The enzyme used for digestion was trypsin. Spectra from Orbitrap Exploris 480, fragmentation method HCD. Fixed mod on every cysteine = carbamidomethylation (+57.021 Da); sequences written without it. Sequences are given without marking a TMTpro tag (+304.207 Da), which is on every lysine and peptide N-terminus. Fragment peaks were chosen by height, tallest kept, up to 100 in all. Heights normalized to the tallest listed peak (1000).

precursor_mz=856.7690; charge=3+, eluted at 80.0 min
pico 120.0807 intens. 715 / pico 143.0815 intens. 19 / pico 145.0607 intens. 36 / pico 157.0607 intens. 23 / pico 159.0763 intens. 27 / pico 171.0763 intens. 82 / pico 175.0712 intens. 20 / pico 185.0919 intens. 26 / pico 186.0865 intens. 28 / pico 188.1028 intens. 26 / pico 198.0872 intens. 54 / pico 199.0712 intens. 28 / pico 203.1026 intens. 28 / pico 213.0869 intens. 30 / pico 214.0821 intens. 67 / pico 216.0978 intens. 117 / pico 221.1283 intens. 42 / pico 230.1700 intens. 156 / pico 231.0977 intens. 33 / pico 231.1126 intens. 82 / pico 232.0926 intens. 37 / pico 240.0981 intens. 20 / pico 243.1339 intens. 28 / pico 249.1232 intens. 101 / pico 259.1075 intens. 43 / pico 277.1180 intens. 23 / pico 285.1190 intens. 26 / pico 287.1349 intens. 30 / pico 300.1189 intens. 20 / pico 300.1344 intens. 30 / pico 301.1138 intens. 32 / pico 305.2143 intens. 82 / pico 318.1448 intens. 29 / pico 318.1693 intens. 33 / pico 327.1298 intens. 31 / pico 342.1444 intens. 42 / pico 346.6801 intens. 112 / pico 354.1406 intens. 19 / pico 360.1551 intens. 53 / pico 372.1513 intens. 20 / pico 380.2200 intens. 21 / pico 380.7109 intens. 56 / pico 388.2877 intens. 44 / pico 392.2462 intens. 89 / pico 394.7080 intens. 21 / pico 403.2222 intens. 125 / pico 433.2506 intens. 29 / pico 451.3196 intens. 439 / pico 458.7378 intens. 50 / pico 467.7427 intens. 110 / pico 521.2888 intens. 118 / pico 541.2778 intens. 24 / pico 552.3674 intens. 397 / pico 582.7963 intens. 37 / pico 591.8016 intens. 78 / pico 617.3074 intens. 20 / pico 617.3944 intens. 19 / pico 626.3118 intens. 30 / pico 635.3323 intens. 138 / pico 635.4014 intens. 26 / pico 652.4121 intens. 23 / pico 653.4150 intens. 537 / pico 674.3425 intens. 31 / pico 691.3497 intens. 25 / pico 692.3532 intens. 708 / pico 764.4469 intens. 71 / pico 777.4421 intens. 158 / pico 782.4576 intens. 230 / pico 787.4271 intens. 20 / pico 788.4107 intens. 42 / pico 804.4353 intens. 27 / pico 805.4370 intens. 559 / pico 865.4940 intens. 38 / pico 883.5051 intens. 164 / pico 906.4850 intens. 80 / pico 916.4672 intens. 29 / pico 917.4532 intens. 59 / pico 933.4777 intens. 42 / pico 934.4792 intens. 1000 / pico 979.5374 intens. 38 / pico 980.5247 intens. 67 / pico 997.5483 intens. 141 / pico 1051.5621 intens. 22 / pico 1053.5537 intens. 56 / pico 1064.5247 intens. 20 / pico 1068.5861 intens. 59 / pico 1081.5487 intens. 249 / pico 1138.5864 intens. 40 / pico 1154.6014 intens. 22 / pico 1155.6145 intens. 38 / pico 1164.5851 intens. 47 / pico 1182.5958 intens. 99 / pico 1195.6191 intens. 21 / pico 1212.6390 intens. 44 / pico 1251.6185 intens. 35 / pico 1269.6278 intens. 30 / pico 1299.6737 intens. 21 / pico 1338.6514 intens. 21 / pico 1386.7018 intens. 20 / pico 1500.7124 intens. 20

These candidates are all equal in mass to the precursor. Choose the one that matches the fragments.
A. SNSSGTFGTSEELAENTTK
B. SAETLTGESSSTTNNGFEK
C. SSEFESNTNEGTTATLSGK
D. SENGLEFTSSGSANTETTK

Pick D, SENGLEFTSSGSANTETTK. The matched b and y ions number 5 for A, 2 for B, 2 for C and 21 for D.

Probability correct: 0.99
Fragment ions: 120.0807 (immonium F); 145.0607 (int(SG)); 157.0607 (int(SS-H2O)); 159.0763 (int(SA)); 175.0712 (int(SS)); 185.0919 (int(TT-H2O)); 186.0865 (int(AN)); 188.1028 (int(NT-CO)); 198.0872 (int(NT-H2O)); 203.1026 (int(TT)); 213.0869 (int(TE-H2O)); 214.0821 (int(SSG-H2O)); 216.0978 (int(NT)); 221.1283 (int(FT-CO)); 231.0977 (int(TE)); 231.1126 (int(FT-H2O)); 232.0926 (int(SSG)); 243.1339 (int(LE)); 249.1232 (int(FT)); 259.1075 (int(EF-H2O)); 277.1180 (int(EF)); 287.1349 (int(ANT)); 301.1138 (int(ENG)); 305.2143 (cleaved tag); 392.2462 (b1); 433.2506 (y5-H2O 2+); 451.3196 (y1); 521.2888 (b2); 552.3674 (y2); 635.3323 (b3); 635.4014 (y3-H2O); 653.4150 (y3); 674.3425 (b4-H2O); 692.3532 (b4); 764.4469 (y4-H2O); 777.4421 (a5); 782.4576 (y4); 787.4271 (b5-H2O); 788.4107 (b5-NH3); 805.4370 (b5); 865.4940 (y5-H2O); 883.5051 (y5); 906.4850 (a6); 916.4672 (b6-H2O); 917.4532 (b6-NH3); 934.4792 (b6); 979.5374 (y6-H2O); 980.5247 (y6-NH3); 997.5483 (y6); 1051.5621 (y7-NH3); 1053.5537 (a7); 1064.5247 (b7-NH3); 1068.5861 (y7); 1081.5487 (b7); 1138.5864 (y8-NH3); 1154.6014 (a8); 1155.6145 (y8); 1164.5851 (b8-H2O); 1182.5958 (b8); 1195.6191 (y9-NH3); 1212.6390 (y9); 1251.6185 (b9-H2O); 1269.6278 (b9); 1299.6737 (y10); 1338.6514 (b10-H2O); 1386.7018 (y11); 1500.7124 (b12)